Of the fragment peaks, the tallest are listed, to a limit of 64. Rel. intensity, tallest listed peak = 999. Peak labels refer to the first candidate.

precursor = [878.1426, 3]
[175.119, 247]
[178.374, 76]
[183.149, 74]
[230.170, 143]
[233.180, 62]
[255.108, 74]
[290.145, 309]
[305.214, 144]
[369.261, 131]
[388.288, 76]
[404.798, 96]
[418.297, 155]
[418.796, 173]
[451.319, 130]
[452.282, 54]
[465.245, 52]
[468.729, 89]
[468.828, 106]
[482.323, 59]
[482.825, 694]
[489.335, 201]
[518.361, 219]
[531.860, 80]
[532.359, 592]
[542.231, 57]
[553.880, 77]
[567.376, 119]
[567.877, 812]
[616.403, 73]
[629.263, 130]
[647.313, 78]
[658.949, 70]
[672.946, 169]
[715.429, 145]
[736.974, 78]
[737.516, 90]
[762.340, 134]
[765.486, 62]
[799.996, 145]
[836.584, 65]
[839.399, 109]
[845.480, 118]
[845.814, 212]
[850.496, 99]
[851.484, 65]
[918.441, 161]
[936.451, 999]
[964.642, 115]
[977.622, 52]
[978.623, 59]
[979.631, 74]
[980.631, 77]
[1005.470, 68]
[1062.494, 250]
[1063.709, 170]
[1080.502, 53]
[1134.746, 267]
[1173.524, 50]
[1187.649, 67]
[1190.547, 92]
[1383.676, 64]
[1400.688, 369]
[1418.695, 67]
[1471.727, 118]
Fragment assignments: 175.119: y(1) +R, 290.145: y(2) +D, 542.231: y(4) +HD, 629.263: y(5) +S, 839.399: y(7) +PL, 936.451: y(8) +P, 468.729: y(8)^2, 737.516: b(1) +[TMTpro]-K[TMTpro], 369.261: b(1)^2, 836.584: b(2) +V, 418.796: b(2)^2, 964.642: b(3) +Q, 482.825: b(3)^2, 1063.709: b(4) +V, 532.359: b(4)^2, 1134.746: b(5) +A, 567.877: b(5)^2, 616.403: b(6)^2 +P, 672.946: b(7)^2 +L, 736.974: b(8)^2 +Q, 765.486: b(9)^2 +G, 918.441: y(8)-H2O, 1005.470: y(9)-H3PO4, 1062.494: y(10)-H3PO4, 1190.547: y(11)-H3PO4, 1400.688: y(13)-H3PO4, 1471.727: y(14)-H3PO4, 799.996: b(10)-H3PO4^2, 845.480: precursor-H3PO4^3, 647.313: internal-PPLSHD, 305.214: tag ion, 845.814: precursor-H3PO4^3+i
Putative peptide: [TMTpro]-K[TMTpro]VQVAPLQGS[Phospho]PPLSHDDR 0.99
Mods: a TMTpro tag on the N-terminus, a TMTpro tag on K1 and phosphorylation on S10 | Chemical formula: C100[13C]14H189N28[15N]4O36P | Calculated monoisotopic mass: 2631.4031 Da | Intensity explained: 71% | Bond coverage: 15 of 17 | From protein: Tight junction protein 2 (Tjp2, Q9Z0U1) | Position in protein: 98-115 | Organism: Mus musculus | Order taken from the database: P12-L13, H15-D16

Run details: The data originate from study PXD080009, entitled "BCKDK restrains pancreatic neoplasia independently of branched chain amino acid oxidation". The origin of the sample is Mus musculus. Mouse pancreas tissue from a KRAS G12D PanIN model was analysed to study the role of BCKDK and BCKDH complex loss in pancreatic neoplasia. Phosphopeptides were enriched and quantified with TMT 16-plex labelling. Conditions of this sample: material: pancreas tissue; extract: phosphopeptide enrichment (Fe-NTA). The digesting enzyme was trypsin. Spectra from Orbitrap Fusion Lumos, fragmentation method HCD.